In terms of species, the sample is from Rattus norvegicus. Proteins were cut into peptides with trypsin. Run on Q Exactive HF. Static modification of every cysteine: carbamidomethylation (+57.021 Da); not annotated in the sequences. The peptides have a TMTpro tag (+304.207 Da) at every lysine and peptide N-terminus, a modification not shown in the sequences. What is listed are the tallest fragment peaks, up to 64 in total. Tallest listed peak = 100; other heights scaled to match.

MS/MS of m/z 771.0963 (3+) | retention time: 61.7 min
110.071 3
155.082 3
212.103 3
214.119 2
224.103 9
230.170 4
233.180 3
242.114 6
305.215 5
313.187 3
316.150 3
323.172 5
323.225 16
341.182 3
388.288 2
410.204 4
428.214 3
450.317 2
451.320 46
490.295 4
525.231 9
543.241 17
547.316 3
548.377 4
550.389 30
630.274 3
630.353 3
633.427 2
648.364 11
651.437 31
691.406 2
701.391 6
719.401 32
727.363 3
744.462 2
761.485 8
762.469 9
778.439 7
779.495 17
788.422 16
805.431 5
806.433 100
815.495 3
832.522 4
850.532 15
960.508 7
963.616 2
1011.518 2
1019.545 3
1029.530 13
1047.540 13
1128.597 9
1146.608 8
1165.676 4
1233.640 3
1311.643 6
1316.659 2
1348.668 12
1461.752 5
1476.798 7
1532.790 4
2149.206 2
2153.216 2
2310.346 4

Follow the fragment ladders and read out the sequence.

The precursor is at m/z 771.0963, its charge is 3+, and its neutral mass is 2310.267 Da.

y ions read from the C-terminal end; the starting point is water plus a proton (19.018):
y1 451.320: +432.302 = K(+304.21)
y2 550.389: +99.069 = V
y3 651.437: +101.048 = T
y4 779.495: +128.058 = Q
y5 850.532: +71.037 = A
y6 963.616: +113.084 = L/I
y8 1165.676: +202.060 = a gap that fits A + M, or D + S (order open)
The whole peptide (MH+) lies 1145.60 above the last y ion, matching a gap (residues unknown)

Beginning at a proton (1.007), read the b ions from the N-terminus:
b2 490.295: +489.288 = a gap that fits A + N, or G + Q, after taking off the terminal +304.21 (order open)
b3 547.316: +57.021 = G
b4 648.364: +101.048 = T
b5 719.401: +71.037 = A
b6 806.433: +87.032 = S
b8 960.508: +154.075 = a gap that fits G + P (order open)
b9 1047.540: +87.032 = S
b10 1146.608: +99.068 = V
b11 1233.640: +87.032 = S
b12 1348.668: +115.028 = D
b13 1461.752: +113.084 = L/I
b14 1532.790: +71.038 = A

These steps get as far as [489.288]GTAS[154.075]SVSDLAQTVK, leaving the gaps open. L = Leu or Ile.

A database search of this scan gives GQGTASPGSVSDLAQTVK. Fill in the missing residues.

489.288: (tmtpro)-GQ, 489.287 by calculation
154.075: PG, 154.074 by calculation
Total: 2310.268 Da calculated, 2310.267 Da from the precursor.

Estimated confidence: near certain
Interpreted peaks: [(155.082, "int PG"), (224.103, "int SPG-H2O"), (242.114, "int SPG"), (305.215, "tag ion"), (313.187, "int LAQ"), (316.150, "int SDL"), (341.182, "int PGSV"), (428.214, "int DLAQ"), (451.320, "y1"), (490.295, "b2"), (543.241, "int PGSVSD"), (547.316, "b3"), (550.389, "y2"), (630.353, "b4-H2O"), (633.427, "y3-H2O"), (648.364, "b4"), (651.437, "y3"), (691.406, "a5"), (701.391, "b5-H2O"), (719.401, "b5"), (761.485, "y4-H2O"), (762.469, "y4-NH3"), (778.439, "a6"), (779.495, "y4"), (788.422, "b6-H2O"), (806.433, "b6"), (832.522, "y5-H2O"), (850.532, "y5"), (960.508, "b8"), (963.616, "y6"), (1019.545, "a9"), (1029.530, "b9-H2O"), (1047.540, "b9"), (1128.597, "b10-H2O"), (1146.608, "b10"), (1165.676, "y8"), (1233.640, "b11"), (1348.668, "b12"), (1461.752, "b13"), (1532.790, "b14")]